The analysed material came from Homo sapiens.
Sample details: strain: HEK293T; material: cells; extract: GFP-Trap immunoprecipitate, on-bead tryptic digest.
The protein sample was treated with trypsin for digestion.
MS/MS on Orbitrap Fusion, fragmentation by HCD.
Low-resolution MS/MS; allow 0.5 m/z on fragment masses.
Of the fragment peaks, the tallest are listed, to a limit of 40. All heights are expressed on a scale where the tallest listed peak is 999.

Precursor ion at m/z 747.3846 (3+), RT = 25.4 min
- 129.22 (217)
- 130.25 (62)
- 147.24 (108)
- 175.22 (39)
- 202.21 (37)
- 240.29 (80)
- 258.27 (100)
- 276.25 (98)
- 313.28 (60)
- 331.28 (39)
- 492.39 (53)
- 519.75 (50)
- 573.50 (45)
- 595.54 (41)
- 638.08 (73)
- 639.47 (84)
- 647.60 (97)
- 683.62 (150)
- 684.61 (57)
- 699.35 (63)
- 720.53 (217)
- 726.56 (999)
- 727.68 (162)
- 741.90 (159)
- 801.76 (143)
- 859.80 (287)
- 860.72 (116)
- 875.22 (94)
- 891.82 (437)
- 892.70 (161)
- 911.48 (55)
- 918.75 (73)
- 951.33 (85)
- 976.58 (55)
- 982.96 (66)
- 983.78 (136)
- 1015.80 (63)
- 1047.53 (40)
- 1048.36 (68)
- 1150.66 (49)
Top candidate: GGSEKPKRPVSAM[Oxidation]FIFSEEK
Confidence in the match: 90%
Molecular formula: C99H158N26O31S
Monoisotopic mass: 2239.1307 Da
Precursor error: +0.6 ppm
Intensity explained: 34%
Bond coverage: 9 of 19
Protein match: Nucleolar transcription factor 1 (UBTF, P17480)
Observed mass: 2239.132 Da
Stretches of unproven order: G1-S3, P6-K7, R8-I15
Fragment ions: 147.24 -> y1 +K, 276.25 -> y2 +E, 492.39 -> y4 +SE, 639.47 -> y5 +F, 519.75 -> y13^3, 891.82 -> y15^2 +PK, 202.21 -> b3 +GGS, 331.28 -> b4 +E, 801.76 -> b15^2, 875.22 -> b16^2 +F, 918.75 -> b17^2 +S, 982.96 -> b18^2 +E, 1047.53 -> b19^2 +E, 129.22 -> y1-H2O, 258.27 -> y2-H2O, 313.28 -> b4-H2O